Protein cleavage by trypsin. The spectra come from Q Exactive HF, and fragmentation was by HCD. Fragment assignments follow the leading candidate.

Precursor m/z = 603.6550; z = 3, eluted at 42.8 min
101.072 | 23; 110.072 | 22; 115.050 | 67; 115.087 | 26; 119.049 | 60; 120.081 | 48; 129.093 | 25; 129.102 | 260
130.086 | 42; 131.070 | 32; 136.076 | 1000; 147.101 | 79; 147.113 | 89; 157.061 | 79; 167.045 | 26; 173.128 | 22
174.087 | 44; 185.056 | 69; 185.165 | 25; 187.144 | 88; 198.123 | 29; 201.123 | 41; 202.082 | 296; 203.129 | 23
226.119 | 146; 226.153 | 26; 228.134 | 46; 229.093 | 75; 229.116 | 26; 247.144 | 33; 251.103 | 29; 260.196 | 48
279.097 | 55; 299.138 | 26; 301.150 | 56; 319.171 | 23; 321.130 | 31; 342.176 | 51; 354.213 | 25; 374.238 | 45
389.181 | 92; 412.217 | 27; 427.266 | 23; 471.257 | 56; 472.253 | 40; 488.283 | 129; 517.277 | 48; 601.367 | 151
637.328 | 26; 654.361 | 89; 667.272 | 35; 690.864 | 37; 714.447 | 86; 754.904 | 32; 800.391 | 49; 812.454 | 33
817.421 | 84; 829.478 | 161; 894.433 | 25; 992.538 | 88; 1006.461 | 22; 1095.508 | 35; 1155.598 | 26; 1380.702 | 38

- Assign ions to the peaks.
  y1 147.113, y2 260.196, y3 374.238, y4 488.283, y5 601.367, y6 714.447, y7 829.478, y8 992.538, y9 1155.598, y11 1380.702, y11^2 690.864, y12^2 754.904, b2 202.082, b3 301.150, b6 654.361, b7 817.421, b9 1095.508, y1-H2O 129.102, y1-NH3 130.086, y4-NH3 471.257, y7-NH3 812.454, b2-NH3 185.056, b4-NH3 412.217, b6-NH3 637.328, b6-NH3^2 319.171, b7-NH3 800.391, a2 174.087, PQ-CO internal 198.123, DL-CO internal 201.123, PQ internal 226.119, KP internal 226.153, LN internal 228.134, NN internal 229.093, DL internal 229.116, YD-CO internal 251.103, YD internal 279.097, LNN internal 342.176, KPQ internal 354.213, PQY internal 389.181, KPQY internal 517.277, PQYYD internal 667.272, imm(Q) 101.072, imm(Y) 136.076

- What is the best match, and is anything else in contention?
  SNVKPQYYDLLNNIK - confident, 99%

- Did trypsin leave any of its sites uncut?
  No, none.

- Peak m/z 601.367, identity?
  Peak m/z 601.367 -> y5: the last 5 residues (LNNIK), charge 1+.

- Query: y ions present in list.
  y1, y2, y3, y4, y5, y6, y7, y8, y9, y11 and y12.